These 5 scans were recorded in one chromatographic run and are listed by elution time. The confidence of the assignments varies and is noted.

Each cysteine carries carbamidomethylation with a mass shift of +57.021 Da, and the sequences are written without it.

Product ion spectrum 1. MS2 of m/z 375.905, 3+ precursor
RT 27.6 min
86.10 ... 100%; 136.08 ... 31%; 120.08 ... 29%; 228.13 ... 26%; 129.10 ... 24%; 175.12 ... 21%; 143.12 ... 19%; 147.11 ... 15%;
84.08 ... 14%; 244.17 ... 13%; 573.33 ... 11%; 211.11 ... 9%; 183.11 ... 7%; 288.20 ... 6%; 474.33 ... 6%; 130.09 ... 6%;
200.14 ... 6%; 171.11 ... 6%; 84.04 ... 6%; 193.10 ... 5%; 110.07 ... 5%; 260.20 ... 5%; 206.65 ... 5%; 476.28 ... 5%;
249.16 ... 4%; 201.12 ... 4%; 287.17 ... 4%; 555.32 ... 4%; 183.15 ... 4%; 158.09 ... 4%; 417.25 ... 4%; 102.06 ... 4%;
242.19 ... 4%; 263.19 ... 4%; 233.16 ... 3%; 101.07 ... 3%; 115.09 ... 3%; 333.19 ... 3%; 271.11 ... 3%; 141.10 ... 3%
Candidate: IKTPIPTSLR (0.85)
Protein match: Large ribosomal subunit protein uL14m (MRPL14, Q6P1L8)
Protein positions: 119-128
Order taken from the database: I1-K2, T3-I5, T7-S8
Marked peaks: 84.08 (immonium K-NH3) | 86.10 (immonium L/I) | 158.09 (y1-NH3) | 175.12 (y1) | 242.19 (b2) | 287.17 (y5^2) | 288.20 (y2) | 476.28 (y4) | 555.32 (y5-H2O) | 573.33 (y5)

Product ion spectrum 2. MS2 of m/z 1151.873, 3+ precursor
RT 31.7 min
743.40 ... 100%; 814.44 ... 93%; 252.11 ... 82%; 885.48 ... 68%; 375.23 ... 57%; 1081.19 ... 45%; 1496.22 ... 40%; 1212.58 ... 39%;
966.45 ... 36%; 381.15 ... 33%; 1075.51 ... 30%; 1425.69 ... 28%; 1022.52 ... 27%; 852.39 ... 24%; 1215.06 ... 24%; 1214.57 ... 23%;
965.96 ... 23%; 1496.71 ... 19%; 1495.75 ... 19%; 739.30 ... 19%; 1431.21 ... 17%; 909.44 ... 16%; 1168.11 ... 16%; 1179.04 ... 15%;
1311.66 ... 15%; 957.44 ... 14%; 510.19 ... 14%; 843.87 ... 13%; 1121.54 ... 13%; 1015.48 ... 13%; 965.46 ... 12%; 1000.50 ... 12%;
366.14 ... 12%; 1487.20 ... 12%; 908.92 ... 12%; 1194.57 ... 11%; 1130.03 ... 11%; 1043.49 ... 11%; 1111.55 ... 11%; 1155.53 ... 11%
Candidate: KNHEEEM[+15.9949]NALRGQVGGDVNVEMDAAPGVDLSR (0.30); else KNHEEEMNALRGQVGGDVNVEM[+15.9949]DAAPGVDLSR (0.25)
Too few site-determining ions to place the modification firmly.
Marked peaks for the first candidate: 375.23 (y3) | 381.15 (int(NHE)) | 510.19 (int(NHEE)) | 743.40 (y7) | 814.44 (y8) | 885.48 (y9) | 1000.50 (y10) | 1043.49 (y21^2) | 1121.54 (y22^2)

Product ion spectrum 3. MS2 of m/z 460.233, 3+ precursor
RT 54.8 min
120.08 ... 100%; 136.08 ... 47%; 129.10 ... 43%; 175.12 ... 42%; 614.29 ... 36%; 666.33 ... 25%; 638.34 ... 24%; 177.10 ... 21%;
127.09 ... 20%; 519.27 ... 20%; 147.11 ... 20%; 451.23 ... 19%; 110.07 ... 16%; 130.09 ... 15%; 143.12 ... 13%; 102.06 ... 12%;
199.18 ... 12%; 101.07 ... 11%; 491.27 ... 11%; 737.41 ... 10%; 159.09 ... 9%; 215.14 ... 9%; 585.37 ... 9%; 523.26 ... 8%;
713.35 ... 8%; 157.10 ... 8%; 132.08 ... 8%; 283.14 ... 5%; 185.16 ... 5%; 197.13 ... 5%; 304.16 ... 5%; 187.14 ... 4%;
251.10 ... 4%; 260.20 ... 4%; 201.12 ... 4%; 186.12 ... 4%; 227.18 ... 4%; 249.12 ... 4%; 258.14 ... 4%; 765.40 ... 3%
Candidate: SRGFAFVYFER (0.99)
Protein match: Transformer-2 protein homolog alpha (TRA2A, Q13595)
Protein positions: 159-169
Order taken from the database: S1-A5
Marked peaks: 102.06 (immonium E) | 120.08 (immonium F) | 136.08 (immonium Y) | 175.12 (y1) | 304.16 (y2) | 451.23 (y3) | 491.27 (a5) | 519.27 (b5) | 614.29 (y4) | 638.34 (a6) | 666.33 (b6) | 713.35 (y5) | 737.41 (a7) | 765.40 (b7)

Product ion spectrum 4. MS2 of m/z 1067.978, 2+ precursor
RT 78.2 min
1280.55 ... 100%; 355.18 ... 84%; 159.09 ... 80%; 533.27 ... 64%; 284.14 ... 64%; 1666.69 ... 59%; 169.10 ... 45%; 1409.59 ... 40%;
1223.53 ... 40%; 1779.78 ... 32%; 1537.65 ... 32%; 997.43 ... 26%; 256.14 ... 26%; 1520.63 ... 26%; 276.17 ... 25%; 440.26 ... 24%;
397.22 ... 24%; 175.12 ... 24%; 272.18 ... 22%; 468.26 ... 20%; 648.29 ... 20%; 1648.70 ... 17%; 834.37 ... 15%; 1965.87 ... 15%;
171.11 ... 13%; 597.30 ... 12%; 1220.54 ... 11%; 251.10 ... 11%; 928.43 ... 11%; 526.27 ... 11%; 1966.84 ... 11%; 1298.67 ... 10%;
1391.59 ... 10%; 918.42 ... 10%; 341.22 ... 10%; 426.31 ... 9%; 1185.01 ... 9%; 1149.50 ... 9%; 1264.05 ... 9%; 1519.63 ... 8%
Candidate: APWIEQEGPEYWDQETR with an M+1 precursor (0.90)
Order taken from the database: A1-P2, P9-E10, Q14-E15
Marked peaks: 159.09 (immonium W) | 169.10 (b2) | 175.12 (y1) | 256.14 (int(PW-CO)) | 276.17 (y2) | 284.14 (int(PW)) | 355.18 (b3) | 397.22 (int(PWI)) | 440.26 (a4) | 468.26 (b4) | 526.27 (int(PWIE)) | 533.27 (y4) | 597.30 (b5) | 648.29 (y5) | 834.37 (y6) | 997.43 (y7) | 1223.53 (y9) | 1280.55 (y10) | 1391.59 (y11-H2O) | 1409.59 (y11) | 1519.63 (y12-H2O) | 1520.63 (y12-NH3) | 1537.65 (y12) | 1666.69 (y13) | 1779.78 (y14) | 1965.87 (y15)

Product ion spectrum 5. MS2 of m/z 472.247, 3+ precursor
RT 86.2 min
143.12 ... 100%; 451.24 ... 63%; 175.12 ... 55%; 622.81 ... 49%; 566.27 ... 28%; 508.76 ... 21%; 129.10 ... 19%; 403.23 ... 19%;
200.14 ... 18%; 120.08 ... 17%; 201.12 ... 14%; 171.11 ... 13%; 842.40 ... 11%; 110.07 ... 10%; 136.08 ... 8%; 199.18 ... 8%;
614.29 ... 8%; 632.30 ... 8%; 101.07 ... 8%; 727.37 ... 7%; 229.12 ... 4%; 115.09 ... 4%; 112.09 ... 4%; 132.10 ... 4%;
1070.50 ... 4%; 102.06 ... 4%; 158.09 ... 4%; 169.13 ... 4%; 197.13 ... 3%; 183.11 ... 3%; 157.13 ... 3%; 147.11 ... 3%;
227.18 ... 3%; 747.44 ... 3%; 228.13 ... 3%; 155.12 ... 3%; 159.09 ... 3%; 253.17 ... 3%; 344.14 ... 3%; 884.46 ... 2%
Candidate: GLLDDLRNDLDR (0.99)
Protein match: Cytoskeleton-associated protein 4 (CKAP4, Q07065)
Protein positions: 579-590
Order taken from the database: G1-L2, L6-R7, N8-D9, L10-D11
Marked peaks: 112.09 (immonium R-NH3) | 143.12 (a2) | 158.09 (y1-NH3) | 171.11 (b2) | 175.12 (y1) | 199.18 (int(LL-CO)) | 201.12 (int(LD-CO)) | 227.18 (int(LL)) | 229.12 (int(LD)) | 344.14 (int(LDD)) | 403.23 (y3) | 451.24 (y7^2) | 508.76 (y8^2) | 566.27 (y9^2) | 614.29 (y5-H2O) | 622.81 (y10^2) | 632.30 (y5) | 884.46 (y7-NH3)

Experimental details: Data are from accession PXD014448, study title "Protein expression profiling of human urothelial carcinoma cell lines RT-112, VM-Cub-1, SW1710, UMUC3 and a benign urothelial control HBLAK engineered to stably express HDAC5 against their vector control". Sample origin: Homo sapiens. The study examines how stable lentiviral overexpression of HDAC5 changes the proteome of four urothelial carcinoma cell lines (RT112, VM-Cub-1, SW1710, UM-UC-3), each compared with its vector-only control. A benign immortalized urothelial cell line (HBLAK) with vector only was included as a non-cancerous reference. Recorded for this sample: strain: HBLAK; material: cultured cells; genotype: empty vector control; health: benign urothelial; medium: CnT-Prime epithelial culture medium. The digesting enzyme was trypsin. Note that the data were acquired on Q Exactive with HCD fragmentation.